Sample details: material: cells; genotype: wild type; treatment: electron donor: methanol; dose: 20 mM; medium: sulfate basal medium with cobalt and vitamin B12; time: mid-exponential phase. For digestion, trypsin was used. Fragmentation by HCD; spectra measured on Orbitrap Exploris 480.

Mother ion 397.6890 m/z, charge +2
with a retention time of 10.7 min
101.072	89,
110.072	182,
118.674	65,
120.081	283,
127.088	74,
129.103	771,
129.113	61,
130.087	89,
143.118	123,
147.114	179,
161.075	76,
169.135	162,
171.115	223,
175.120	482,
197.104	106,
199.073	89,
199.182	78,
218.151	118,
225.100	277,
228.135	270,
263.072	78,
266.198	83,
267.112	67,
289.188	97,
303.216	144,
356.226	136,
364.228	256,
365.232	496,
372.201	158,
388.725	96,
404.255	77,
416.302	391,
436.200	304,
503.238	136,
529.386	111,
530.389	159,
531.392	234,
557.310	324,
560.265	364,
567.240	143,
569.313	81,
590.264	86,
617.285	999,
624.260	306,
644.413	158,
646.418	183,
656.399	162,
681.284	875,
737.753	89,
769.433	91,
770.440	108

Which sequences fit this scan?
LGGMGM[Oxidation]GR
Assignment confidence: high
Other possibilities: -

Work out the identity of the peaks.
* 129.113 = immonium R
* 143.118 = a2
* 171.115 = b2
* 175.120 = y1
* 228.135 = b3
* 372.201 = y4-CH4SO
* 436.200 = y4
* 503.238 = y5-CH4SO
* 560.265 = y6-CH4SO
* 567.240 = y5
* 617.285 = y7-CH4SO
* 624.260 = y6
* 681.284 = y7

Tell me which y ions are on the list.
y1, y4, y5, y6 and y7.

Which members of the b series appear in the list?
b2 and b3.